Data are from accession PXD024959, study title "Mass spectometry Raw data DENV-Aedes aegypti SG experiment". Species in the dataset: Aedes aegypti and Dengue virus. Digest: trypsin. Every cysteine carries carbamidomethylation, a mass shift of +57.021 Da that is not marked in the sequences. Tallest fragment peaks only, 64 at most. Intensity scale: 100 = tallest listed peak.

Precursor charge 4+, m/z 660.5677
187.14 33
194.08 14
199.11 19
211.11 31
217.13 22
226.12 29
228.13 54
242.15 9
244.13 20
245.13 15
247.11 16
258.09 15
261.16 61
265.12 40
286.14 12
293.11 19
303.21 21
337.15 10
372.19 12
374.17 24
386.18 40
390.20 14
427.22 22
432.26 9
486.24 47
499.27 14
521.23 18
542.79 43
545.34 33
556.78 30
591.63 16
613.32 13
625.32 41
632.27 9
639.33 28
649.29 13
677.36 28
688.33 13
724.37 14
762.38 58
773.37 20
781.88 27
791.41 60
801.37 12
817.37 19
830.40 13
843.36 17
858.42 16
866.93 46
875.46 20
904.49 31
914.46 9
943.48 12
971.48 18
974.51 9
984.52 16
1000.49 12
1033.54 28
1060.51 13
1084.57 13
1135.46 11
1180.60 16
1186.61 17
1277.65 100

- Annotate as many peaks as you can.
  211.11	b2-NH3+
228.13	b2+
303.21	y2+
374.17	b3-NH3+
432.26	y3+
545.34	y4+
639.33	y10++
688.33	y17+++
791.41	y6+
904.49	y7+
1033.54	y8+
1060.51	y18++
1180.60	y9+
1277.65	y10+

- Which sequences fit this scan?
  VQYEGDGSPCRIPFEIMDLEKR (prob. 99%)

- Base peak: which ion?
  The peak at m/z 1277.65 is assigned to y10+, which represents the last 10 residues (PFEIMDLEKR), charge 1+.

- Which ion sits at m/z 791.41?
  It is y6+ at m/z 791.41: the last 6 residues (MDLEKR), charge 1+.